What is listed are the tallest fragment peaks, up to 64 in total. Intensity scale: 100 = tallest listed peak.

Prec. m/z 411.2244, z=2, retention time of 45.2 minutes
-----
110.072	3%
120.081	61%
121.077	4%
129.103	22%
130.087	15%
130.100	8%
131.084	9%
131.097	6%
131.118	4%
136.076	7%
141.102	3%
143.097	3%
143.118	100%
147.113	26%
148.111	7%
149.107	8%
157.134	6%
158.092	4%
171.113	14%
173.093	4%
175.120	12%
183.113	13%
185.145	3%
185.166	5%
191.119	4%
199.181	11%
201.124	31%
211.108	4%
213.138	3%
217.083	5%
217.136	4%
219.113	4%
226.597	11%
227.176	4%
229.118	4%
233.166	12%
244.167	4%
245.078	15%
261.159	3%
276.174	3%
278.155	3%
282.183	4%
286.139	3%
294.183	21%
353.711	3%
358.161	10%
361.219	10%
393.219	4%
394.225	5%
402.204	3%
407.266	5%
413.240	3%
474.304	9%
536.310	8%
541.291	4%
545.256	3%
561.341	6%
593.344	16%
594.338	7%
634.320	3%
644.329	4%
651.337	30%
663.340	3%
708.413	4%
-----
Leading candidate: GLDELFK
Probability correct: 0.50
Runners-up: GIDEIFK 0.50
Mass alone cannot separate the I and L versions.
Measured neutral mass: 820.434 Da
Assignments, assuming the first: y1 at 147.113; y2 at 294.183; y3 at 407.266; y4 at 536.310; y5 at 651.337; b2 at 171.113; b3 at 286.139; y1-H2O at 129.103; y1-NH3 at 130.087; y5-NH3 at 634.320; a2 at 143.118; internal-LD-CO at 201.124; internal-DE-CO at 217.083; internal-LD at 229.118; internal-LF-CO at 233.166; internal-DE at 245.078; internal-LF at 261.159; internal-LDE at 358.161; imm. F at 120.081

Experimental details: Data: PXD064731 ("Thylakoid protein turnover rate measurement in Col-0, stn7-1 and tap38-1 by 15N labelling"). The analysed material came from Arabidopsis thaliana. The digesting enzyme was trypsin. Which instrument and fragmentation? Orbitrap Exploris 240 and HCD.